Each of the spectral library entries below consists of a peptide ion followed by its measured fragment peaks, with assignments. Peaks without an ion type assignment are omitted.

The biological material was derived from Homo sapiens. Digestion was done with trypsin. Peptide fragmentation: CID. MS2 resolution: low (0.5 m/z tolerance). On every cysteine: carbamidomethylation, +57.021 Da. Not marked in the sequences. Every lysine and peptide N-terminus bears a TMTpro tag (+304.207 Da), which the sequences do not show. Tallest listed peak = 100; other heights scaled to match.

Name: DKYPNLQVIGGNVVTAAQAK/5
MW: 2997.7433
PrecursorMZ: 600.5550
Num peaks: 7
451.29 100 y_1
452.23 25 y_1 M+1
522.25 33 y_2
650.37 20 y_3
660.37 42 y_11++
716.81 31 y_12++
783.96 32 b_8++
Est. probability: 0.99

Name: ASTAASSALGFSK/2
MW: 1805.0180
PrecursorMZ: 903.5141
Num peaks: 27
376.25 23 b_1
451.25 35 y_1
538.34 49 y_2
635.32 28 b_4
685.36 36 y_3
706.36 39 b_5
742.44 100 y_4
793.44 27 b_6
855.53 66 y_5
862.44 20 b_7-H2O
880.48 34 b_7
881.36 19 b_7 M+1
894.44 52 precursor-H2O++
926.55 44 y_6
933.46 35 b_8-H2O
951.50 39 b_8
1013.54 28 y_7
1064.56 75 b_9
1065.60 21 b_9 M+1
1100.60 51 y_8
1121.62 34 b_10
1171.59 38 y_9
1242.70 22 y_10
1268.66 43 b_11
1343.71 22 y_11
1355.68 21 b_12
1430.72 39 y_12
Est. probability: 0.99